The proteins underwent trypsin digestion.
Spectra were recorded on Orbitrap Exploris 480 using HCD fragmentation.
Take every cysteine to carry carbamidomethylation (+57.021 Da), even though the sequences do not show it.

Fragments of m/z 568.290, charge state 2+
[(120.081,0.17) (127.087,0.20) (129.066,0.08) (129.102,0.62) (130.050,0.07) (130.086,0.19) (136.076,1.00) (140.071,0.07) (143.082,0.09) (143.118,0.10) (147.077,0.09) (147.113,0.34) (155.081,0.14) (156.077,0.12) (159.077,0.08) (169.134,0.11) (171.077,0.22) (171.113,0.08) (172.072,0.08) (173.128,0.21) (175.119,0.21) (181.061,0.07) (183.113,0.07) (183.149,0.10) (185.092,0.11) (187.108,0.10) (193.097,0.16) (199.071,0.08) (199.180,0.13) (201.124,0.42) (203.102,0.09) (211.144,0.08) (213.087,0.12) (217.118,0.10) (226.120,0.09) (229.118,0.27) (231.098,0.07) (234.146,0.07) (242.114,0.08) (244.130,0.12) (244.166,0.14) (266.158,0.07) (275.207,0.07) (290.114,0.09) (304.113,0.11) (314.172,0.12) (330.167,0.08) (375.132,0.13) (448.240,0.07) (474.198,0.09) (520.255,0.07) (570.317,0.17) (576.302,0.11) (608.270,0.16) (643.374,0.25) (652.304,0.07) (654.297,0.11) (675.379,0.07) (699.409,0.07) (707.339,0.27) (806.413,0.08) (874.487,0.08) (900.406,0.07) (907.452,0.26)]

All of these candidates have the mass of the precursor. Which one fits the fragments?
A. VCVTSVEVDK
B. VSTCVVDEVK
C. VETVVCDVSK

C

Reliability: 0.99
Peak assignments:
y1-H2O: 129.102
y1-NH3: 130.086
y1: 147.113
a2: 201.124
y2-NH3: 217.118
b2: 229.118
y2: 234.146
b3: 330.167
internal VCD: 375.132
y4: 448.240
internal VVCD: 474.198
y5: 608.270
y6: 707.339
y7: 806.413
y8: 907.452